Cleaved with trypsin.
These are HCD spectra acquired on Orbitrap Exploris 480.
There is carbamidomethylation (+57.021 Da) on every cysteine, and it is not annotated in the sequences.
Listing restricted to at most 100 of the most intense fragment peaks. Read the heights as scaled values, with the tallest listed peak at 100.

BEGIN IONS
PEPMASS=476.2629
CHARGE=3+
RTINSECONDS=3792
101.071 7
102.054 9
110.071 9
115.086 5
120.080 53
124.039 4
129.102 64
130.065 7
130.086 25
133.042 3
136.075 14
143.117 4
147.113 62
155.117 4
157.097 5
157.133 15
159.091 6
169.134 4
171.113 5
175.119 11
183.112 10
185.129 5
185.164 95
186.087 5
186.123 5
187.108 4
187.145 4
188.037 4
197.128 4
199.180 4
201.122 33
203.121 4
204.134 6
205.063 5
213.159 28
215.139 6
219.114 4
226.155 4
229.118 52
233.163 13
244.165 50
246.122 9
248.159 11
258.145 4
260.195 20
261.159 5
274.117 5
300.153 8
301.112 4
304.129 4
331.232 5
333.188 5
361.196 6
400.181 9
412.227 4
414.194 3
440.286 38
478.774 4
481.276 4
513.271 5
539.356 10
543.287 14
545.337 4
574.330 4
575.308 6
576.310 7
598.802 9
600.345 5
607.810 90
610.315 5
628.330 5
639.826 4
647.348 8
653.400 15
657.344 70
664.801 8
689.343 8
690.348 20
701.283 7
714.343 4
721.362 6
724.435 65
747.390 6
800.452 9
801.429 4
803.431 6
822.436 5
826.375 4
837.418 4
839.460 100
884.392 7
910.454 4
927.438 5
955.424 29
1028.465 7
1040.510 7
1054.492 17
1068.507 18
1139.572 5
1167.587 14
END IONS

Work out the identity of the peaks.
[(147.113, "y1"), (260.195, "y2"), (331.232, "y3"), (574.330, "y5"), (478.774, "y8 2+"), (543.287, "y9 2+"), (607.810, "y10 2+"), (657.344, "y11 2+"), (213.159, "b2"), (910.454, "b8"), (1167.587, "b10"), (129.102, "y1-H2O"), (130.086, "y1-NH3"), (598.802, "y10-H2O 2+"), (610.315, "b5-NH3"), (185.164, "a2"), (1139.572, "a10"), (102.054, "imm. E"), (159.091, "imm. W")]

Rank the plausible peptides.
IVEERPEGWALK
Probability: 99%
Close rivals: none
Probable co-eluting peptide: IDANVPVPK (2+), giving b2 229.118, y2 244.165, b3 300.153, b4 414.194, y4 440.286, y5 539.356, y6 653.400, y7 724.435, y8 839.460